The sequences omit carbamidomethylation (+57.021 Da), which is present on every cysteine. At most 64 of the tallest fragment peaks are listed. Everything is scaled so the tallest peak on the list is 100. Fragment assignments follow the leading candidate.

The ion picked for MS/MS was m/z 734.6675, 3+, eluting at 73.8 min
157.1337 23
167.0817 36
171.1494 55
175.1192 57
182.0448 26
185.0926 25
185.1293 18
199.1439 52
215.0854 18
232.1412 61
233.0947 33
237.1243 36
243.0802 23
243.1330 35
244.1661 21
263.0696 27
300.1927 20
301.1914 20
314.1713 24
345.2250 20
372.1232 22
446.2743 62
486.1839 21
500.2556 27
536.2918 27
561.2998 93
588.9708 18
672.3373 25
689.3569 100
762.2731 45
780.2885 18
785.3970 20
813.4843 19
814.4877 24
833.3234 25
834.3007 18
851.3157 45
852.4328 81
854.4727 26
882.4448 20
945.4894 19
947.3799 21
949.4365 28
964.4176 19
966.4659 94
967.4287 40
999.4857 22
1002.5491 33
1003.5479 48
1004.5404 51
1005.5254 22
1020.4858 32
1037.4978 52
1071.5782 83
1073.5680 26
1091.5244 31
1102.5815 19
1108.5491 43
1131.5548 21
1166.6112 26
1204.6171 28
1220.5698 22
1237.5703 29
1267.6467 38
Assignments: 175.1192 (y1 +R), 232.1412 (y2 +G), 345.2250 (y3 +I), 446.2743 (y4 +T), 561.2998 (y5 +D), 689.3569 (y6 +Q), 852.4328 (y7 +Y), 966.4659 (y8 +N), 1037.4978 (y9 +A), 1108.5491 (y10 +A), 1237.5703 (y11 +E), 780.2885 (b6), 851.3157 (b7 +A), 964.4176 (b8 +L), 672.3373 (y6-NH3), 949.4365 (y8-NH3), 1020.4858 (y9-NH3), 1091.5244 (y10-NH3), 1220.5698 (y11-NH3), 243.0802 (b2-H2O), 372.1232 (b3-H2O), 762.2731 (b6-H2O), 833.3234 (b7-H2O), 834.3007 (b7-NH3), 947.3799 (b8-NH3), 233.0947 (a2), 157.1337 (int(AL-CO)), 185.1293 (int(AL)), 243.1330 (int(LE)), 314.1713 (int(ALE))
Best hit: EMEENFALEAANYQDTIGR isolated at M+1 (90%)
Modifications: none; Molecular formula: C93H141N25O35S; Calculated monoisotopic mass: 2199.9743 Da; Neutral mass: 2200.981 Da (M+1 peak)

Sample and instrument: The sample under study is from Mus musculus. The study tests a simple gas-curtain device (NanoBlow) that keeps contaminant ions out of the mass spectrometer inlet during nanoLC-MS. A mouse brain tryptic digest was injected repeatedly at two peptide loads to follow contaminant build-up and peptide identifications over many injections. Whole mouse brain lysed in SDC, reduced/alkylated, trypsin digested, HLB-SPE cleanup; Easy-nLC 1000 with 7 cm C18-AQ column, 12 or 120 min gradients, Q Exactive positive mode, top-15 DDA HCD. Recorded for this sample: material: brain tryptic digest; dose: 100 ng peptide injected. enzyme=trypsin. Fragmentation was carried out by HCD, with Q Exactive as the instrument.